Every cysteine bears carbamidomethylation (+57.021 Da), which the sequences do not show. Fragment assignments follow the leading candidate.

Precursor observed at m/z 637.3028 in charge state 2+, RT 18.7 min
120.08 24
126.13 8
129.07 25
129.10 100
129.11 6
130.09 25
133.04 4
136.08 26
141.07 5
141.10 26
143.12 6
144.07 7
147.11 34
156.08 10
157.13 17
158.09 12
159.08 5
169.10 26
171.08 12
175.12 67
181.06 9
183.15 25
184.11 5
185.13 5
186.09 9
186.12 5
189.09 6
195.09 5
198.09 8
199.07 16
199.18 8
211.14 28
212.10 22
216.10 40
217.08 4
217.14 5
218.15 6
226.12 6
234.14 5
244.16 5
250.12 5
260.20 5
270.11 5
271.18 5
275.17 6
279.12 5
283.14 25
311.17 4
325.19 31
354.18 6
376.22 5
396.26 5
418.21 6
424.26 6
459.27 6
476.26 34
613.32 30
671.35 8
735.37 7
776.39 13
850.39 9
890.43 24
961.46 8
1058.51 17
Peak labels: 175.12: y(1), 476.26: y(4), 613.32: y(5), 776.39: y(6), 890.43: y(7), 961.46: y(8), 1058.51: y(9), 216.10: b(2), 158.09: y(1)-NH3, 271.18: y(2)-NH3, 198.09: b(2)-H2O, 199.07: b(2)-NH3, 283.14: internal-NPA, 129.11: immonium R, 136.08: immonium Y
Assignment: TNPANYHGMLR
Certainty: very likely, 90%
Calculated monoisotopic mass: 1272.6033 Da | Intensity explained: 35% | Backbone bonds with an ion: 7 of 10 | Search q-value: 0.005 | Observed mass: 1272.591 Da

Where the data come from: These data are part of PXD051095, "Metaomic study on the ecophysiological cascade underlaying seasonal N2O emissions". Experimental condition: organism: wastewater treatment plant microbial community; extract: total protein, tryptic peptides. The proteins underwent trypsin digestion. Instrument: Q Exactive Plus; fragmentation: HCD.